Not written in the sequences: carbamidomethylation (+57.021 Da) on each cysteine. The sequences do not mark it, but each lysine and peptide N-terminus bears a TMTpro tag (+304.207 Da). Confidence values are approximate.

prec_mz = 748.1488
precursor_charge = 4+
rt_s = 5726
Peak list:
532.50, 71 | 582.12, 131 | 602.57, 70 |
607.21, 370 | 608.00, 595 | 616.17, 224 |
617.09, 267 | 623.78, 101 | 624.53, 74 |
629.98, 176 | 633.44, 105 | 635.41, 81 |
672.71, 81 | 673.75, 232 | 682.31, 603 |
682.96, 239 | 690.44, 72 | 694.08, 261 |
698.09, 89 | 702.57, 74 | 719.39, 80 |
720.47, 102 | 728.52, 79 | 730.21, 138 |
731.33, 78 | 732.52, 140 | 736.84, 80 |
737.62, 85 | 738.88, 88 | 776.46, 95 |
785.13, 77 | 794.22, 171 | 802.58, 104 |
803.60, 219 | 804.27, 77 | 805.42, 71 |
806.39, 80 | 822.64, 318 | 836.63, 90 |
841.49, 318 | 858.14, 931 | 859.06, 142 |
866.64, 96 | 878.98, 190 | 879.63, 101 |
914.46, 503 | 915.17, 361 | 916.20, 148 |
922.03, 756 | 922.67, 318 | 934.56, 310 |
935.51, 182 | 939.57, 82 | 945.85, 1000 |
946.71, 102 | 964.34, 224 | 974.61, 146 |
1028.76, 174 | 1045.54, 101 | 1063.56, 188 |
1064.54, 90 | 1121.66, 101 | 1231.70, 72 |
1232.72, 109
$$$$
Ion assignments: 532.50 [y(10)^2], 582.12 [y(5) or y(11)^2], 629.98 [b(8)^2], 633.44 [b(3)], 673.75 [y(13)^2], 694.08 [b(9)^2], 702.57 [y(14)^2], 719.39 [y(6)], 732.52 [b(4)], 737.62 [b(10)^2], 776.46 [y(7)], 794.22 [b(11)^2], 802.58 [y(16)^2], 822.64 [b(12)^2], 841.49 [b(21)^3], 858.14 [b(13)^2], 866.64 [y(17)^2], 914.46 [b(14)^2], 922.03 [b(23)^3], 934.56 [y(9)], 935.51 [y(9)+i], 945.85 [b(24)^3], 964.34 [b(15)^2], 974.61 [b(6)], 1028.76 [b(16)^2], 1045.54 [y(10)-H2O], 1063.56 [y(10)], 1064.54 [y(10)+i], 1121.66 [b(7)]
First choice: AQEVLEFHQSLGALVEGTGHLLEAH 99%
Modifications: only the fixed ones
Calculated mass: 2988.5630 Da
Intensity explained: 56%
Backbone bonds with an ion: 18 of 24
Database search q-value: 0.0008
Termini: one end was not made by the enzyme
Residues whose order the peaks leave open: A1-E3, L5-E6, G17-T18, H20-L21, L22-E23

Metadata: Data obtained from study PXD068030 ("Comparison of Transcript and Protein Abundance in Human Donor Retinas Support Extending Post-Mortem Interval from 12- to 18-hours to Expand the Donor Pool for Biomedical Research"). Origin (species): Homo sapiens. Conditions of this sample: material: retina (macular punch inferior to fovea); mixed in multiplex: post-mortem interval 12 h and 18 h, 7 donors; fraction: high pH fraction 30% acetonitrile. Digestion of the proteins employed trypsin. The mass spectrometer used was Orbitrap Eclipse, with CID as the fragmentation method. Fragment m/z values are accurate only to about 0.5.